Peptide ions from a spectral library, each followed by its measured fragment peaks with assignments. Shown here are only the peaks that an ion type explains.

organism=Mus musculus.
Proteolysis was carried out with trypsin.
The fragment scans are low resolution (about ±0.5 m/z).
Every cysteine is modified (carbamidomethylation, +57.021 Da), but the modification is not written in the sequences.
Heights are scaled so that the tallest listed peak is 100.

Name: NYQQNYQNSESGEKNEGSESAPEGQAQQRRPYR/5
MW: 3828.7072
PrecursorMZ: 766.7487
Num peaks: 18
250.1 60 a2
278.1 15 b2
389.1 15 b3-NH3
406.2 20 b3
630.7 20 y10++
639.8 19 y17+++
743.6 100 y12++
822.8 29 y14++
854.7 50 y23+++
897.7 20 y24+++
926.8 43 y25+++
930.7 16 y16++
959.1 76 y17++
964.9 79 y26+++
1007.5 33 y27+++
1023.8 14 y18++
1080.8 15 y19++ or b29+++
1099.6 17 y29+++
Assignment confidence: almost certain

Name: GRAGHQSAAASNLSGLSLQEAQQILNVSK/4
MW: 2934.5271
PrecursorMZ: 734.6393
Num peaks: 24
234.2 35 y2
240.1 19 b5++
347.6 14 b7++
419.0 28 b9++
447.3 35 y4
454.4 35 b10++
479.2 17 b5
497.7 17 b11++
555.0 100 b12++
560.4 36 y5
611.6 57 b13++
655.1 32 b14++
673.4 21 y6
674.5 54 b15-H2O++
683.5 49 b15++
740.2 25 b16++
774.7 48 b17-H2O++
783.7 34 b17++
801.6 21 y7
904.2 14 b19++
929.6 14 y8
1000.8 18 y9
1129.7 20 y10
1257.7 17 y11
Assignment confidence: almost certain

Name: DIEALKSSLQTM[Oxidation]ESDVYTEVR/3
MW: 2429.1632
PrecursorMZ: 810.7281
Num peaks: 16
175.1 41 y1
201.1 100 a2
229.2 31 b2
274.1 32 y2
358.2 37 b3
385.1 30 y3-H2O
429.3 51 b4
667.2 53 y5 or b12++
728.5 36 y12-H2O++
766.4 52 y6
775.2 29 b14++
881.3 52 y7 or y15++
968.5 58 y8
969.5 31 y8 iso1
1097.6 52 y9
1098.5 29 y9 iso1
Assignment confidence: almost certain

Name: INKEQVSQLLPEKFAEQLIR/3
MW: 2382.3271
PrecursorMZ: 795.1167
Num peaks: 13
157.1 20 y1-H2O
175.1 22 y1
228.2 20 b2
288.2 36 y2
468.2 21 b4-NH3
529.4 19 y4
729.4 24 y6
876.5 22 y7
1004.6 33 y8
1005.6 24 y8 iso1
1230.7 100 y10
1231.7 57 y10 iso1
1343.7 19 y11
Assignment confidence: almost certain